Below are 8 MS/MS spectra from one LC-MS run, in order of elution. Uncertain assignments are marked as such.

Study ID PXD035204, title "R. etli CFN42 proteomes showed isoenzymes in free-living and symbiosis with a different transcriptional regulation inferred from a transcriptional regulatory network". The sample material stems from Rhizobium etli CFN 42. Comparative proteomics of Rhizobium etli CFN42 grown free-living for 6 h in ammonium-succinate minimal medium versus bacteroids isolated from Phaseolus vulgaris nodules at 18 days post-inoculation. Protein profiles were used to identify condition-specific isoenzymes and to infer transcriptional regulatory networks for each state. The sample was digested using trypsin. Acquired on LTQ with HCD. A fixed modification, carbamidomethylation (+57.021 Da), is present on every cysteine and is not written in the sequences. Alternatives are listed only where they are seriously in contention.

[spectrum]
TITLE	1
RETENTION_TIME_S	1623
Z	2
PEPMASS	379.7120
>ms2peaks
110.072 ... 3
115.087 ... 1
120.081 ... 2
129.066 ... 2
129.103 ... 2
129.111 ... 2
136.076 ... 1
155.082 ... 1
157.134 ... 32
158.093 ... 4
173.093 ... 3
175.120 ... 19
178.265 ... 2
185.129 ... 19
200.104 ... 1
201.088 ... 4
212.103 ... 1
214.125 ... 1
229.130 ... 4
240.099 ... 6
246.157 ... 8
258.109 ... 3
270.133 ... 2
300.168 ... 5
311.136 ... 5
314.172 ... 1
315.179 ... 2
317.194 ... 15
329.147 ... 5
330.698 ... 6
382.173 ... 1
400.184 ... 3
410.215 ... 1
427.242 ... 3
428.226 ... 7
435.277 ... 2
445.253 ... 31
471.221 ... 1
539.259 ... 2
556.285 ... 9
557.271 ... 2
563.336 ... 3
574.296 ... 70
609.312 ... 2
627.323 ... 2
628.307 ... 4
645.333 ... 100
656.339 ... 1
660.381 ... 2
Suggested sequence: IAEQAAR
Confidence: about even, 50%
Next best: LAEQAAR - about even, 50%
Peak annotations (top candidate): 645.333 y6; 574.296 y5; 157.134 a2; 445.253 y4; 185.129 b2; 175.120 y1; 317.194 y3; 556.285 y5-H2O; 246.157 y2; 428.226 y4-NH3; 240.099 internal-EQ-H2O; 311.136 internal-AEQ-H2O; 329.147 internal-AEQ; 300.168 y3-NH3; 201.088 internal-AE; 158.093 y1-NH3; 229.130 y2-NH3; 628.307 y6-NH3; 427.242 y4-H2O; 173.093 internal-AE-CO; 400.184 internal-AEQA; 258.109 internal-EQ; 557.271 y5-NH3; 627.323 y6-H2O; 314.172 b3; 200.104 internal-QA

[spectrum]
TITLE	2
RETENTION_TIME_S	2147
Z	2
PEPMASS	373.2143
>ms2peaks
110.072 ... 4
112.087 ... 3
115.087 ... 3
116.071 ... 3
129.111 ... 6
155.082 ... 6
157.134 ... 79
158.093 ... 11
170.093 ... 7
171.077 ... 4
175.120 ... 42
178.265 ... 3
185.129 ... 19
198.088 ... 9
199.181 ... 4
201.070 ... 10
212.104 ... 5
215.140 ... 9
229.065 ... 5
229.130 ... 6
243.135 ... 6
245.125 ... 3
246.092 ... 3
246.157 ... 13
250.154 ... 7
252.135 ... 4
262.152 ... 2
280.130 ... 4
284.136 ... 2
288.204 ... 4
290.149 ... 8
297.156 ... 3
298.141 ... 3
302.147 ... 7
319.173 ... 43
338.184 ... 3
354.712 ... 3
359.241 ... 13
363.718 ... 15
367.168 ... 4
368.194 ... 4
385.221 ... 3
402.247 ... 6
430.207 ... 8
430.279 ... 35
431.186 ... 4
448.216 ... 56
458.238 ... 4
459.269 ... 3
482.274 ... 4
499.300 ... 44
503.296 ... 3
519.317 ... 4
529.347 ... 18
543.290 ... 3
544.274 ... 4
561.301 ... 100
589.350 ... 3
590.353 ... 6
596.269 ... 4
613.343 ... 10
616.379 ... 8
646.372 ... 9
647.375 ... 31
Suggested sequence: AIIEGSR
Confidence: highly likely, 85%
Next best: something else - less likely, 15%
Peak annotations: 561.301 y5; 157.134 a2; 448.216 y4; 319.173 y3; 175.120 y1; 185.129 b2; 158.093 y1-NH3; 215.140 internal-IE-CO; 430.207 y4-H2O; 302.147 y3-NH3; 243.135 internal-IE; 431.186 y4-NH3; 544.274 y5-NH3; 245.125 y2-NH3; 543.290 y5-H2O; 112.087 imm R-NH3; 262.152 y2

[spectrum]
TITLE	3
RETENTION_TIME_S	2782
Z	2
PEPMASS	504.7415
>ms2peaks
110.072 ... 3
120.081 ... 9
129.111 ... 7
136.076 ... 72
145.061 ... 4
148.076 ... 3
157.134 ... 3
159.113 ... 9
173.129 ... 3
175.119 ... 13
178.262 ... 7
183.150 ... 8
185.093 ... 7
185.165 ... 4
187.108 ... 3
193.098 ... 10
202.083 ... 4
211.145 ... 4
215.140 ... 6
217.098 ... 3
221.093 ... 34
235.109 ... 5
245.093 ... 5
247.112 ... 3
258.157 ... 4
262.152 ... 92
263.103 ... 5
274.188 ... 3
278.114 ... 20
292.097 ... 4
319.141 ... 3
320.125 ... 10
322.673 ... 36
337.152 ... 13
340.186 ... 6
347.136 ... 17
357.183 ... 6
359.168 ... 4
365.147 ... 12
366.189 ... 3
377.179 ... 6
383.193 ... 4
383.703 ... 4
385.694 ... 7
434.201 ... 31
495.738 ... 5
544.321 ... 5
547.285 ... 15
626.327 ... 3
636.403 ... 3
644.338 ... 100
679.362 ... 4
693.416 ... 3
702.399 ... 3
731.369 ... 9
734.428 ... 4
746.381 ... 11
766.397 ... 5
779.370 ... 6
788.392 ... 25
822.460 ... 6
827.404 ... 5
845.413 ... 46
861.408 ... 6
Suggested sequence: FDSDGNVVR
Confidence: more likely than not, 75%
Next best: something else - less likely, 25%
Peak annotations: 175.119 y1; 746.381 y7; 120.081 imm F; 861.408 y8; 263.103 b2; 495.738 p-H2O++; 235.109 a2; 544.321 y5; 245.093 b2-H2O; 274.188 y2

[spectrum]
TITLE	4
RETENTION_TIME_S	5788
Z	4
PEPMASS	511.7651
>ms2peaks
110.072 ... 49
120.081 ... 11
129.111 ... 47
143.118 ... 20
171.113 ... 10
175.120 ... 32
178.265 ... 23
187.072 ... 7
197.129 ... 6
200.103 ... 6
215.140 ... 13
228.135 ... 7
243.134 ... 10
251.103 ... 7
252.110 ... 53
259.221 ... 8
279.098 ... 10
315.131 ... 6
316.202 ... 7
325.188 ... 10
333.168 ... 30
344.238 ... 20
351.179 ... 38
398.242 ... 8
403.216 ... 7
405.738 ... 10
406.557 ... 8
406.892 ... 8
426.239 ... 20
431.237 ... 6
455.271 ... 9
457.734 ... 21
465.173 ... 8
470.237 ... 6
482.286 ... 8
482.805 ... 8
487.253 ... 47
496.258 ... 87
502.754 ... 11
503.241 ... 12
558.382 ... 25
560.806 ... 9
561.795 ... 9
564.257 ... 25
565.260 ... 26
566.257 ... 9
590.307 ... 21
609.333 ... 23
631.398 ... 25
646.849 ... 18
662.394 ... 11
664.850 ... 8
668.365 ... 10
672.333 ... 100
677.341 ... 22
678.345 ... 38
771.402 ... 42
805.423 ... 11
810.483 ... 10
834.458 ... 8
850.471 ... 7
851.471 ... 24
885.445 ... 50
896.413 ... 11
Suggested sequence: LNNQLDEPTTIHWHGLR
Confidence: highly likely, 90%
Peak annotations: 110.072 imm H; 175.120 y1; 609.333 y10++; 805.423 y6; 668.365 y5; 560.806 y9++; 406.892 y10+++ M+1; 406.557 y10+++; 482.286 y4; 664.850 y11-H2O++; 403.216 y6++; 228.135 b2; 470.237 b4

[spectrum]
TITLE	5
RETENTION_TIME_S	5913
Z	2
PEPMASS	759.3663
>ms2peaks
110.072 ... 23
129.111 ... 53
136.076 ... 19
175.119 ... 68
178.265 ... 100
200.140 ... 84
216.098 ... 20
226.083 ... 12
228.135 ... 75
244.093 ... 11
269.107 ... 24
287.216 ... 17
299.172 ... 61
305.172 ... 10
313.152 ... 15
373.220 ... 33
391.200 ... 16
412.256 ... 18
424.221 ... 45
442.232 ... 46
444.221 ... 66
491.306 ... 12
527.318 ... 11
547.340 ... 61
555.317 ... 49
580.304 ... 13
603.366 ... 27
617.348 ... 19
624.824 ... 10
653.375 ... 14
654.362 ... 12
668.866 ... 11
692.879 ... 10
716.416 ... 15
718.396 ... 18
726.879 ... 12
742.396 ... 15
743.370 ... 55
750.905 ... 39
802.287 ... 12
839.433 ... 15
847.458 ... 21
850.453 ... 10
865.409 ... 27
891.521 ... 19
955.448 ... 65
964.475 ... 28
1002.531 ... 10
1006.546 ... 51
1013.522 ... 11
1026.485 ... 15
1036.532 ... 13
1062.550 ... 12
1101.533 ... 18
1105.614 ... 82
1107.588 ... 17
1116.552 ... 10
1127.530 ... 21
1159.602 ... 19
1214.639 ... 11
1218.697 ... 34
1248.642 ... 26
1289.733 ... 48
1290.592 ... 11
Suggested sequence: NLYTAPDPNDIER
Confidence: highly likely, 95%
Peak annotations: 200.140 a2; 228.135 b2; 175.119 y1; 955.448 y8; 743.370 y6; 1127.530 y10; 136.076 imm Y; 391.200 b3; 1026.485 y9; 1290.592 y11

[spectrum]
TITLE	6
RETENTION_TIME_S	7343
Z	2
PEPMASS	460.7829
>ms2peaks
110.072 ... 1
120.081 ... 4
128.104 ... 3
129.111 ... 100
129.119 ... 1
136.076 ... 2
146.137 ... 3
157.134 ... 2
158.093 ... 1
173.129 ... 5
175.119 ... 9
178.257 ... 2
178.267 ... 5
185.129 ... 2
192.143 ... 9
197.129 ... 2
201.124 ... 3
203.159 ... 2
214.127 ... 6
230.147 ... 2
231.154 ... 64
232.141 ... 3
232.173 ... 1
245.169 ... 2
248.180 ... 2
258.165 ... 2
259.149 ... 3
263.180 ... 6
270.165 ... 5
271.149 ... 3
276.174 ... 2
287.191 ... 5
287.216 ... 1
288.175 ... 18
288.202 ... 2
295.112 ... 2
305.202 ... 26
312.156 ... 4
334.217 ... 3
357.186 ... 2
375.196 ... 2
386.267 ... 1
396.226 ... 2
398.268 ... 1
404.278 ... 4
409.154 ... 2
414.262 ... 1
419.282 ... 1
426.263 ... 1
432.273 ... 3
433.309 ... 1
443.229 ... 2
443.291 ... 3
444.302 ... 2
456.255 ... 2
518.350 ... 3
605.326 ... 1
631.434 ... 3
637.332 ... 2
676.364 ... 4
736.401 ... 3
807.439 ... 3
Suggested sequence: unidentified

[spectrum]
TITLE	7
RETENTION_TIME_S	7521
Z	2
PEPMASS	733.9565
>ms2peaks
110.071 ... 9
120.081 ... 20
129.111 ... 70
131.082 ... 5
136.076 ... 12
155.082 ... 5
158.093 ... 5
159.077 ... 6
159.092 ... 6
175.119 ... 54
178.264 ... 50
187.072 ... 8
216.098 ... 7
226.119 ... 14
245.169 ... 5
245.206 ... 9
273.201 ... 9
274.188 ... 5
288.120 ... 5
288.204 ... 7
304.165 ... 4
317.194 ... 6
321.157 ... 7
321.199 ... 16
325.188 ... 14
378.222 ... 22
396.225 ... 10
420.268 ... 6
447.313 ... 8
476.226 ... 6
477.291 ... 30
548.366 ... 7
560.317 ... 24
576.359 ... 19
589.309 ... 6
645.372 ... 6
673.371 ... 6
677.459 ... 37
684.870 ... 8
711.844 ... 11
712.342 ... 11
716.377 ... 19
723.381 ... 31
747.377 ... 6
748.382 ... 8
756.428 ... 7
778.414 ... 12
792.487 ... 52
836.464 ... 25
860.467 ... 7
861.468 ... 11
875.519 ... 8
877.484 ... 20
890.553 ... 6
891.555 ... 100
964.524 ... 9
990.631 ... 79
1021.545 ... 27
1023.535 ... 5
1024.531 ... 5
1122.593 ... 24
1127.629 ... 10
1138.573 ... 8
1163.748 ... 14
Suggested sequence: no confident match

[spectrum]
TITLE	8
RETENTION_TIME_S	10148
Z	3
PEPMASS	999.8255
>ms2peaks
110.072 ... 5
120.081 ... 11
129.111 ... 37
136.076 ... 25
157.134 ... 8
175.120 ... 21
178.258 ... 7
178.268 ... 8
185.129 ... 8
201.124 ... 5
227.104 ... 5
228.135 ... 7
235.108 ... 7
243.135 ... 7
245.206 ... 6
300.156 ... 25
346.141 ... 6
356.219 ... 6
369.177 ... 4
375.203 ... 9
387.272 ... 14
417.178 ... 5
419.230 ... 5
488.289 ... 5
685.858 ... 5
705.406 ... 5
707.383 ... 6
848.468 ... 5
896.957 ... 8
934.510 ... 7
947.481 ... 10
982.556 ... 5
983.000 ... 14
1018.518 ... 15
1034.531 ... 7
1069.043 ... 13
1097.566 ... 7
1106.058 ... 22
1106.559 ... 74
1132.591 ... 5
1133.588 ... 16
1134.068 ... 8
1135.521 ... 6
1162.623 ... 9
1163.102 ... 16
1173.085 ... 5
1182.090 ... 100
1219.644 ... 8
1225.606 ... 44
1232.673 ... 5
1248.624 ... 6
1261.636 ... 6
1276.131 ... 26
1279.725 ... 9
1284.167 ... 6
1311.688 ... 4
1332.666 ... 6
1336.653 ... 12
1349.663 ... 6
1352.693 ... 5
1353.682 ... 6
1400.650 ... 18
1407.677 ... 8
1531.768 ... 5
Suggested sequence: LADFTSPETAATAMESAYGSLAGRPDVLR
Confidence: highly likely, 90%
Peak annotations: 1182.090 y23++; 1225.606 y24++; 1276.131 y25++; 300.156 b3; 136.076 imm Y; 175.120 y1; 1018.518 y20++; 983.000 y19++; 387.272 y3; 1069.043 y21++; 120.081 imm F; 947.481 y18++; 185.129 b2; 157.134 a2; 896.957 y17++; 235.108 internal-AY; 1349.663 y26++; 1173.085 y23-H2O++; 227.104 internal-PE; 201.124 internal-SL